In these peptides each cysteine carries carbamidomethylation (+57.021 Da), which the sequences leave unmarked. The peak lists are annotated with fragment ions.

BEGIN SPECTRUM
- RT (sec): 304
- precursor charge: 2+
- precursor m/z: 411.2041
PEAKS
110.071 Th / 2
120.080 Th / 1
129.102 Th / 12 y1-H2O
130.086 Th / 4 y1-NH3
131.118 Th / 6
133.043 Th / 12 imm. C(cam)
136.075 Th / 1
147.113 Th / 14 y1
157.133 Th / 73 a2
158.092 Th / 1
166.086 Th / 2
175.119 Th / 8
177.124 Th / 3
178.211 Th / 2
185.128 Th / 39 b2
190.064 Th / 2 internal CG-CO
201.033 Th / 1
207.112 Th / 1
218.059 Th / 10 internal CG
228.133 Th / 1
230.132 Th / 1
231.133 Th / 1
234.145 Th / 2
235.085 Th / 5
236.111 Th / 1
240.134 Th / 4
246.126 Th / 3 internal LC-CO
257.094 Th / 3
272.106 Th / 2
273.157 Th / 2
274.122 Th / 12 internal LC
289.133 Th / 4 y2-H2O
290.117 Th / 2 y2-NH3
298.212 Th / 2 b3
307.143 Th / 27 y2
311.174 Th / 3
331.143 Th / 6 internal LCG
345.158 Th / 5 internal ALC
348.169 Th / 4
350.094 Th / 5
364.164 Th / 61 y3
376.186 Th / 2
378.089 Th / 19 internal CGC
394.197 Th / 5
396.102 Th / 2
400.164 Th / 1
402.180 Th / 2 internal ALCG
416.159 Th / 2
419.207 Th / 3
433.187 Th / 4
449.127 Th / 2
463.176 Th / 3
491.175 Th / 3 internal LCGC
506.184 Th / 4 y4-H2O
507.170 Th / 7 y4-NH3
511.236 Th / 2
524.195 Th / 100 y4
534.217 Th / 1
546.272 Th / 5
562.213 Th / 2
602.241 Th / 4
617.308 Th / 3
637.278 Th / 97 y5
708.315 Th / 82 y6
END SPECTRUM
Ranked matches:
1) LALCGCK, secure
PTMs: only the fixed ones
Formula: C33H60N10O10S2
Monoisotopic mass: 820.3935 Da
Mass error: +0.1 ppm
Explained intensity: 85%
Residues the ladder does not order: none

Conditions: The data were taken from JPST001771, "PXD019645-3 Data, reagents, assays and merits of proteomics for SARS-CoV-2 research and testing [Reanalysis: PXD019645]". The sample: material: cells. The digestion used trypsin. Source instrument: Orbitrap Fusion Lumos.